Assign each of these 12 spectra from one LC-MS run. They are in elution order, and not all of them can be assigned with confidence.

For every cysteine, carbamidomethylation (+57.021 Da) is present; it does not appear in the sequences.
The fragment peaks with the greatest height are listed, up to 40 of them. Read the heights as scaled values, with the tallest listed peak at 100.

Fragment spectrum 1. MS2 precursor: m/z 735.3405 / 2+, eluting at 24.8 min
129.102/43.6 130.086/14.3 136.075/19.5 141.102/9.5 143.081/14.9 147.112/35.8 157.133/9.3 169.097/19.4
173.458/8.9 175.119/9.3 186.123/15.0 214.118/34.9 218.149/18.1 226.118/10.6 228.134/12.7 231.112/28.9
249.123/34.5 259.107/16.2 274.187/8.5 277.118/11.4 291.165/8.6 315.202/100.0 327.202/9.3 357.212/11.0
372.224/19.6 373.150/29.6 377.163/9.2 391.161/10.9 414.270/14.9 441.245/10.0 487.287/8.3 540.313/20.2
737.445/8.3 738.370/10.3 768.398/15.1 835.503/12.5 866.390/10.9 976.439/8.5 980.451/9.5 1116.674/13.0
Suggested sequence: EFDVDNM[Oxidation]GEVPAK picked at isotope +3
Chance of being right: 90%
Other contenders: none
Chemical formula: C62H95N15O24S | Cleavages seen: 6 of 12 | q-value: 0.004
What each peak is: 147.11 = y1 | 218.15 = y2 | 315.20 = y3 | 414.27 = y4 | 976.44 = y9 | 277.12 = b2 | 129.10 = y1-H2O | 130.09 = y1-NH3 | 259.11 = b2-H2O | 249.12 = a2

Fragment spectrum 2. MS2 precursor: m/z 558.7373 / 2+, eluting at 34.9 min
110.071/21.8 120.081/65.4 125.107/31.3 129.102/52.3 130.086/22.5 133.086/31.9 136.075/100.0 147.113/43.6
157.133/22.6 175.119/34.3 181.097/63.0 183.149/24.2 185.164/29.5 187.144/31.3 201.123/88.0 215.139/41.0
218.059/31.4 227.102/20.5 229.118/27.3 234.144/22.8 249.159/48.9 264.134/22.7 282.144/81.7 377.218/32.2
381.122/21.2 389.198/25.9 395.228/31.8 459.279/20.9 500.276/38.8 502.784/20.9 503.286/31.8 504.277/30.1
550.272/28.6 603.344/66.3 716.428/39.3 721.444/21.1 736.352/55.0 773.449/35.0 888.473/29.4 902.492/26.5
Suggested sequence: CGYWNNFR
Chance of being right: 65%
Other contenders: anything else (prob. 35%)
What each peak is: 175.12 = y1 | 550.27 = y4 | 736.35 = y5 | 218.06 = b2 | 381.12 = b3 | 120.08 = imm F | 136.08 = imm Y

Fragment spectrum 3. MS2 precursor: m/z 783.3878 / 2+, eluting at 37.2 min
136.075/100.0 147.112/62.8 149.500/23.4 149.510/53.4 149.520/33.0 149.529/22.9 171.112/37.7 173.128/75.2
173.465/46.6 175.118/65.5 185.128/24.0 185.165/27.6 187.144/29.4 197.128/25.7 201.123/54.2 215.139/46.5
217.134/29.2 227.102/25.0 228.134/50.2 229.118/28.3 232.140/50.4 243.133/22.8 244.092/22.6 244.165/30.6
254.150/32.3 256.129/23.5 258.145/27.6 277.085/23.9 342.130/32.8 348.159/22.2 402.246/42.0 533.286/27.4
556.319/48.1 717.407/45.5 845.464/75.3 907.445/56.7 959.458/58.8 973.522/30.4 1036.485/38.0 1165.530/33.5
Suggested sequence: TVM[Oxidation]ENQGAALMGIGR picked at isotope +2
Chance of being right: 99%
Other contenders: none
Chemical formula: C63H110N20O22S2 | Cleavages seen: 9 of 14 | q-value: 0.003
What each peak is: 175.12 = y1 | 232.14 = y2 | 402.25 = y4 | 533.29 = y5 | 717.41 = y7 | 845.46 = y9 | 973.52 = y10 | 201.12 = b2 | 348.16 = b3 | 173.13 = a2 | 228.13 = int GIG

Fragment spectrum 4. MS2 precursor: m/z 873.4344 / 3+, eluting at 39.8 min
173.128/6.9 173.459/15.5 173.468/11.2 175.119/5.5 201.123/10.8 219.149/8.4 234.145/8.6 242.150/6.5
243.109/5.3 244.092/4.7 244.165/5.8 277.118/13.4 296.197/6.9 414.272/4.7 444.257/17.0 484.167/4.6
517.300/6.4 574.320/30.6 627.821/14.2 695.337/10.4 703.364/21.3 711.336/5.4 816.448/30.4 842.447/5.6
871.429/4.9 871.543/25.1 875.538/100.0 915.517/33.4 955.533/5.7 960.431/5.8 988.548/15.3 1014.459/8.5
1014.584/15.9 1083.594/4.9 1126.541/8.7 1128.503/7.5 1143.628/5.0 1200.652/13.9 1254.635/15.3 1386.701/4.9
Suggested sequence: ISIDTSKGEEDNQGEVVIEGPSVSK picked at isotope +1
Chance of being right: 90%
Other contenders: none
Chemical formula: C109H181N29O45 | Cleavages seen: 10 of 24 | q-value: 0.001
What each peak is: 234.15 = y2 | 517.30 = y5 | 574.32 = y6 | 703.36 = y7 | 816.45 = y8 | 915.52 = y9 | 1014.58 = y10 | 1143.63 = y11 | 1200.65 = y12 | 201.12 = b2 | 296.20 = b3-H2O | 173.13 = a2

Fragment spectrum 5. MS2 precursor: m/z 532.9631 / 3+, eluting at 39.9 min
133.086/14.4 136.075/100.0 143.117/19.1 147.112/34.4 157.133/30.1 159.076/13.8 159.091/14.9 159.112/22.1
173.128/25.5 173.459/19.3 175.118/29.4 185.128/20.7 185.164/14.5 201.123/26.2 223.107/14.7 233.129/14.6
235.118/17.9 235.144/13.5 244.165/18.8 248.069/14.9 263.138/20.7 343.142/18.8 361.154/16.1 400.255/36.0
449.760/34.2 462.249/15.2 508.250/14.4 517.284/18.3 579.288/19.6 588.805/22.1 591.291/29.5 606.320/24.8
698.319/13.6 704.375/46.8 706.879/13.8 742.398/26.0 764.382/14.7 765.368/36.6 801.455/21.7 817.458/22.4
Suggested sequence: IAGVQHE[Methyl]FSTIPGVK
Chance of being right: 35%
Other contenders: anything else (prob. 65%)
What each peak is: 147.11 = y1 | 400.26 = y4 | 706.88 = y13++ | 742.40 = y14++ | 185.13 = b2 | 157.13 = a2

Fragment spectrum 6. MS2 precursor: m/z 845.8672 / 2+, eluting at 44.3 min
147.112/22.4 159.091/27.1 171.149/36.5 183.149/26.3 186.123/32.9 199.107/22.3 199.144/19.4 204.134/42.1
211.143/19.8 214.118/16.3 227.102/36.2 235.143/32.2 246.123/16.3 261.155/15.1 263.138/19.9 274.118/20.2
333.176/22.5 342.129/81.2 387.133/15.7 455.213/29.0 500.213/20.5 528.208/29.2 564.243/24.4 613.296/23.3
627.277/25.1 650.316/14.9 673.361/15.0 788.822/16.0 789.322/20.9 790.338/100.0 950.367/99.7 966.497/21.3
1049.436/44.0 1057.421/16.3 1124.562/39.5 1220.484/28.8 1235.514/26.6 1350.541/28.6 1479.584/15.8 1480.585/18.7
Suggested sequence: LPQ[Deamidated]DWVCPECAEGK picked at isotope +1
Chance of being right: 90%
Other contenders: none
Chemical formula: C72H108N18O25S2 | Cleavages seen: 11 of 13
What each peak is: 147.11 = y1 | 204.13 = y2 | 333.18 = y3 | 564.24 = y5 | 790.34 = y7 | 950.37 = y8 | 1049.44 = y9 | 1235.51 = y10 | 1350.54 = y11 | 1479.58 = y12 | 788.82 = y13++ | 211.14 = b2 | 455.21 = b4 | 186.12 = y2-H2O | 183.15 = a2 | 199.11 = int PQ[Deamidated]-CO | 227.10 = int PQ[Deamidated] | 342.13 = int PQ[Deamidated]D | 387.13 = int CPE | 528.21 = int PQ[Deamidated]DW | 627.28 = int PQ[Deamidated]DWV | 159.09 = imm W | 789.32 = y13++ M+1 | 1480.59 = y12 M+1

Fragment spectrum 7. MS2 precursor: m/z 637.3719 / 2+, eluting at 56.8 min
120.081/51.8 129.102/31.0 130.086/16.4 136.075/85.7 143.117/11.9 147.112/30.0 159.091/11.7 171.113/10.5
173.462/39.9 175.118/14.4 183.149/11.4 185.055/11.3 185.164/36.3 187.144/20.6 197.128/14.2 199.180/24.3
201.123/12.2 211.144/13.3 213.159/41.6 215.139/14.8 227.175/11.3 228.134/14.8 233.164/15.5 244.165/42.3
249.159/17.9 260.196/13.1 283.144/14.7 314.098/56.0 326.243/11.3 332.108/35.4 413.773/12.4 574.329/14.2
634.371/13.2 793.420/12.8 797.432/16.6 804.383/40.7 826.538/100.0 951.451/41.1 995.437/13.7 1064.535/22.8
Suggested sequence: DSEIPILVVSAK picked at isotope +3
Chance of being right: 75%
Other contenders: anything else (prob. 25%)
What each peak is: 147.11 = y1 | 826.54 = y8 | 413.77 = y8++ | 332.11 = b3 | 129.10 = y1-H2O | 130.09 = y1-NH3 | 201.12 = y2-NH3 | 185.06 = b2-H2O | 314.10 = b3-H2O | 326.24 = int ILV

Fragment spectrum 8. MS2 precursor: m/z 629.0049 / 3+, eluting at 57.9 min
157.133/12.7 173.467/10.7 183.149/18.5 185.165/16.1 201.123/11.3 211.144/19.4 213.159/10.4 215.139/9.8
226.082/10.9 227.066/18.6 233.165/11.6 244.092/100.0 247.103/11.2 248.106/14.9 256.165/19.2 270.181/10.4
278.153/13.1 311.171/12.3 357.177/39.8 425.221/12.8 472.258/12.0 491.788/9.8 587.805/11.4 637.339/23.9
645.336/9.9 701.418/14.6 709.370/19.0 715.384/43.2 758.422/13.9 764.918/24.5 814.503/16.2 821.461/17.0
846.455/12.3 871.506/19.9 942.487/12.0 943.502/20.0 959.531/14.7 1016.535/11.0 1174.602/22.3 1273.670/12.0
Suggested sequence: not identified

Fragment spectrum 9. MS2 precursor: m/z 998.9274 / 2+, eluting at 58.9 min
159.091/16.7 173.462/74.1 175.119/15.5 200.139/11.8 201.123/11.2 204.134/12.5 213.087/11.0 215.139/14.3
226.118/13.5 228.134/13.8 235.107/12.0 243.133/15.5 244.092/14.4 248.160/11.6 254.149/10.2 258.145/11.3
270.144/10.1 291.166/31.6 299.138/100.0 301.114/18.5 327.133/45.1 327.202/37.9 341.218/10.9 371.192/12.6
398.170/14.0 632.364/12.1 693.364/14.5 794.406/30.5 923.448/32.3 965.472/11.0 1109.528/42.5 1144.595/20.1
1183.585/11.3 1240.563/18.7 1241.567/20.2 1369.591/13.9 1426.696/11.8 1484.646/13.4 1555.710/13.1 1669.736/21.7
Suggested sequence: YYANDEMWETSQSMLK picked at isotope +1
Chance of being right: 99%
Other contenders: none
Chemical formula: C87H126N20O30S2 | Cleavages seen: 8 of 15 | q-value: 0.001
What each peak is: 693.36 = y6 | 794.41 = y7 | 923.45 = y8 | 1109.53 = y9 | 1240.56 = y10 | 1484.65 = y12 | 327.13 = b2 | 398.17 = b3 | 299.14 = a2 | 235.11 = int YA | 301.11 = int AND | 159.09 = imm W | 1241.57 = y10 M+1

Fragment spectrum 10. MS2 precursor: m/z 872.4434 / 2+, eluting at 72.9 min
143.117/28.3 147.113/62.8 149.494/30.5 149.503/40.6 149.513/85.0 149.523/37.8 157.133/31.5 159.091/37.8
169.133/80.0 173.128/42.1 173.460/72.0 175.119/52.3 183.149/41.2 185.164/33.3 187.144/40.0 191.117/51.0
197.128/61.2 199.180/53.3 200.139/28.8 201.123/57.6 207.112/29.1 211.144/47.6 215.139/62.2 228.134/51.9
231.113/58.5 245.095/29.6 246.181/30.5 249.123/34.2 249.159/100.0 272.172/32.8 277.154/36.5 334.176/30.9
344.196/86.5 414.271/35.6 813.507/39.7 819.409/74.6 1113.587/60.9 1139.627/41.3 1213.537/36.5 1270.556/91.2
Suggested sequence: unidentified

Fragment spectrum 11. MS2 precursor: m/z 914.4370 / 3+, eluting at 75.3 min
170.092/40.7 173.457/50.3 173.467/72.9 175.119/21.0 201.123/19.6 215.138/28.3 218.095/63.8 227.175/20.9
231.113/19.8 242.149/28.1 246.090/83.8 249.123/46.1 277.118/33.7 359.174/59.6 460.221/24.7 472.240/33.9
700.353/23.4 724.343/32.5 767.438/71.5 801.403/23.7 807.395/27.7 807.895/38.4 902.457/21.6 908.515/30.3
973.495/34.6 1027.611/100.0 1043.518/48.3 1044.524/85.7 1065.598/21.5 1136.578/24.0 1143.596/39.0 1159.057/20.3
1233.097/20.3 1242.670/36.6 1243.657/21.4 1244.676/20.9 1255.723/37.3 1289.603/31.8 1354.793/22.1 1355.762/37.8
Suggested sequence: EFFGSSPLSQFM[Oxidation]DQTNPLAELTHK picked at isotope +1
Chance of being right: 60%
Other contenders: anything else (prob. 40%)
What each peak is: 908.52 = y8 | 1043.52 = y18++ | 1159.06 = y21++ | 277.12 = b2 | 249.12 = a2

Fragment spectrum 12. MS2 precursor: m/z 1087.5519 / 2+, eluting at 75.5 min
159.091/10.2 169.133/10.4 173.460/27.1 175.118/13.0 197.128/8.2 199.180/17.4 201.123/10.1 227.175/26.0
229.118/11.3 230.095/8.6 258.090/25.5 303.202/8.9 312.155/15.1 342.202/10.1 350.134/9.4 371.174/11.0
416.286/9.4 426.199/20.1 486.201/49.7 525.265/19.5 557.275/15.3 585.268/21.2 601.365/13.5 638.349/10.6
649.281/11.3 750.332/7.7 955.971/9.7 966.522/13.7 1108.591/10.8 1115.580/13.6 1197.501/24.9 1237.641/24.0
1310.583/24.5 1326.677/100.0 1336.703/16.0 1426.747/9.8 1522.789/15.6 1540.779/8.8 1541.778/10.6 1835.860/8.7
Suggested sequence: ADIDYAWVEAATTYGQIGVK picked at isotope +3
Chance of being right: 90%
Other contenders: none
Chemical formula: C99H147N23O32 | Cleavages seen: 8 of 19 | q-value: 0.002
What each peak is: 303.20 = y3 | 416.29 = y4 | 601.37 = y6 | 966.52 = y9 | 1108.59 = y11 | 1237.64 = y12 | 1336.70 = y13 | 1522.79 = y14 | 649.28 = b6 | 159.09 = imm W

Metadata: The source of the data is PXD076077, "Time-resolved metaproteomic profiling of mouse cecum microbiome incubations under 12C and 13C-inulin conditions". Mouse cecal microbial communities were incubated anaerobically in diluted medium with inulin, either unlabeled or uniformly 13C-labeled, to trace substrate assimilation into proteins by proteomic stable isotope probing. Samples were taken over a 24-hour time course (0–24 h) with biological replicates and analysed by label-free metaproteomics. Proteolysis was carried out with trypsin. The peptide ions were fragmented by HCD; the mass spectrometer was Orbitrap Fusion.